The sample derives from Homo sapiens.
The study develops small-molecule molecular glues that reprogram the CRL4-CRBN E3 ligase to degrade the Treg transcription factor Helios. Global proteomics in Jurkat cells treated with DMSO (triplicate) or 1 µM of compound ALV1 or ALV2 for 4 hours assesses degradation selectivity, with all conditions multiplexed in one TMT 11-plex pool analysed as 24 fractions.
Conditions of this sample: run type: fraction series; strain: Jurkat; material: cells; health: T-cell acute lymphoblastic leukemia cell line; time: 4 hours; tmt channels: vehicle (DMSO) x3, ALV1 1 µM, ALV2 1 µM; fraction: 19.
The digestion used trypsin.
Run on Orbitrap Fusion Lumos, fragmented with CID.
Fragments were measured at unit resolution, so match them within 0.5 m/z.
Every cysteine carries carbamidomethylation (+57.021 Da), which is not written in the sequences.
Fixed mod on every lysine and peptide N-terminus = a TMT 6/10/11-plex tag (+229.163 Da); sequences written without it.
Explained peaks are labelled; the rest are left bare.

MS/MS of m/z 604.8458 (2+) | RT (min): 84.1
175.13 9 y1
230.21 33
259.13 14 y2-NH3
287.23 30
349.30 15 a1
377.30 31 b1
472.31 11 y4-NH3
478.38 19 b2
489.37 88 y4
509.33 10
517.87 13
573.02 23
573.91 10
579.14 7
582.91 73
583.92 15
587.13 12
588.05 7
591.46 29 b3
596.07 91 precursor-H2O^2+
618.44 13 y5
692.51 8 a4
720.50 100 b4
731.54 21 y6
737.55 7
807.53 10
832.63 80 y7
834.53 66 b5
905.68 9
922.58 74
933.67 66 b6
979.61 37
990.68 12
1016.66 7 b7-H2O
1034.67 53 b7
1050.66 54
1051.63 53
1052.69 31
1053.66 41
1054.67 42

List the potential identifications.
1. FTIENVTR	99%

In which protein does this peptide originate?
RNA-binding protein PNO1 (PNO1, Q9NRX1), residues 192 to 199.

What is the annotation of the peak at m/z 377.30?
m/z: 377.30 | Ion: b1 | Description: the first residue (F), charge 1+

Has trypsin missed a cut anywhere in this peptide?
The peptide contains none.